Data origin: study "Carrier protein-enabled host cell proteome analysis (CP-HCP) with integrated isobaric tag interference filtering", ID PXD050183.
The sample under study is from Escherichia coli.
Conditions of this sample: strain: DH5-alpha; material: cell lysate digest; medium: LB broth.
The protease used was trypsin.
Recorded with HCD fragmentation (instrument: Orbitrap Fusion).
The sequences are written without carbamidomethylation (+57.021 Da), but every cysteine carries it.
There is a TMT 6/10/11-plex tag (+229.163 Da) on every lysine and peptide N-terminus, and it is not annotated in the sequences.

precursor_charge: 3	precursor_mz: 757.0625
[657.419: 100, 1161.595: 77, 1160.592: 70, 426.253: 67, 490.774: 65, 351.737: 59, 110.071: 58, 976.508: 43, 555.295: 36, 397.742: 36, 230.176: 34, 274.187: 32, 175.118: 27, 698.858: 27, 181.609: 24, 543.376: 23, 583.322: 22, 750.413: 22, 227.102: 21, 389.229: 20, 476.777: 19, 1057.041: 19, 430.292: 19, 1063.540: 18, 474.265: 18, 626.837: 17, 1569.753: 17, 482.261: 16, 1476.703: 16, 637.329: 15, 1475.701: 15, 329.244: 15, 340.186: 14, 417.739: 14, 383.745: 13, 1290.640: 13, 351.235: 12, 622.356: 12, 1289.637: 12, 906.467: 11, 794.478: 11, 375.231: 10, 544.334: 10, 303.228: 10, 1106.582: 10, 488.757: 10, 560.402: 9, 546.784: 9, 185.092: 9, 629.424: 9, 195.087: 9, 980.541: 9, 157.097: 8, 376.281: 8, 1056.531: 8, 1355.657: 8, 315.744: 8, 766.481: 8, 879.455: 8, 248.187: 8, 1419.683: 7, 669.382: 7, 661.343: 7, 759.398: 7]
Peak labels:
110.071 Imm-H
157.097 internal-PS-CO
175.118 y1
185.092 internal-PS
195.087 internal-HG
227.102 internal-EP
274.187 y2
329.244 b1
340.186 internal-PEL
389.229 b5-NH3++
397.742 b5++
417.739 b6-NH3++
426.253 b6++
430.292 b2
474.265 y4
482.261 b7-NH3++
488.757 y8++
490.774 b7++
543.376 b3
546.784 b8-NH3++
555.295 b8++
637.329 y5
657.419 b4
750.413 y6
766.481 a5
794.478 b5
879.455 y7
976.508 y8
980.541 b7
1063.540 y9
1160.592 y10
1161.595 y10 isotope
1289.637 y11
1290.640 y11 isotope
1475.701 y13
1476.703 y13 isotope
Rank 1: VTLNHGEEPSPELYAEVR (confidence 99%)
Modified residues: only the fixed ones
Share of listed intensity explained: 70%
Source protein: Acetyl-coenzyme A synthetase (acs, Q8X5T5)
Protein's organism: Escherichia coli
Specificity: one end was not made by the enzyme